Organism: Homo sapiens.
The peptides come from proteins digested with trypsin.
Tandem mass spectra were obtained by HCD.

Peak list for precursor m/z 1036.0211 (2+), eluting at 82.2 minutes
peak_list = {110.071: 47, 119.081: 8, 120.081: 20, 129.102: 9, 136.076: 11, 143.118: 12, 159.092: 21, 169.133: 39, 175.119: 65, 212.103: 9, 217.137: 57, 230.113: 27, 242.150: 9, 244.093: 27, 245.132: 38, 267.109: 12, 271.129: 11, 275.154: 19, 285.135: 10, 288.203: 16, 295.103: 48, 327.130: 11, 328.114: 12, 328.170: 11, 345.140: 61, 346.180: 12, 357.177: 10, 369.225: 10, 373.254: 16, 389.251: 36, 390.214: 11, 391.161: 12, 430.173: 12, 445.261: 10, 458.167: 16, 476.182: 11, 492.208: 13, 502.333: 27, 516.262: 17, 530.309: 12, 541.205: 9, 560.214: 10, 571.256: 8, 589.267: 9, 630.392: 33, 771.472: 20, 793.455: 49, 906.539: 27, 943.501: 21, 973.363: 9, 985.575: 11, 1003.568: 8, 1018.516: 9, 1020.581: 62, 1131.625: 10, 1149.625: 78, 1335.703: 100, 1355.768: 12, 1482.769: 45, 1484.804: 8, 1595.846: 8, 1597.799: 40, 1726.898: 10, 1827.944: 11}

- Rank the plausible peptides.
  1. LMTQDFWENLYQLTLR: 99%

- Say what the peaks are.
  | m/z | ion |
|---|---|
| 120.081 | imm. F |
| 136.076 | imm. Y |
| 159.092 | imm. W |
| 175.119 | y1 |
| 212.103 | int TQ-H2O |
| 217.137 | a2 |
| 230.113 | int TQ |
| 242.150 | int QL |
| 244.093 | int QD |
| 245.132 | b2 |
| 288.203 | y2 |
| 327.130 | int TQD-H2O |
| 328.170 | b3-H2O |
| 345.140 | int TQD |
| 346.180 | b3 |
| 357.177 | int ENL |
| 389.251 | y3 |
| 391.161 | int QDF |
| 430.173 | int WEN |
| 476.182 | int MTQD |
| 492.208 | int TQDF |
| 502.333 | y4 |
| 571.256 | b5-H2O |
| 589.267 | b5 |
| 630.392 | y5 |
| 793.455 | y6 |
| 906.539 | y7 |
| 1020.581 | y8 |
| 1131.625 | y9-H2O |
| 1149.625 | y9 |
| 1335.703 | y10 |
| 1482.769 | y11 |
| 1597.799 | y12 |

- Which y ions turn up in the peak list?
  y1, y2, y3, y4, y5, y6, y7, y8, y9, y10, y11 and y12.

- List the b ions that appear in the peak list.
  b2, b3 and b5.

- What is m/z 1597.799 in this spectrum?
  At m/z 1597.799 the ion is y12, which denotes the last 12 residues (DFWENLYQLTLR), charge 1+.

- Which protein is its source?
  Sodium channel protein type 1 subunit alpha (SCN1A, P35498), residues 378 to 393; the same sequence is also encoded elsewhere (other genes: 1).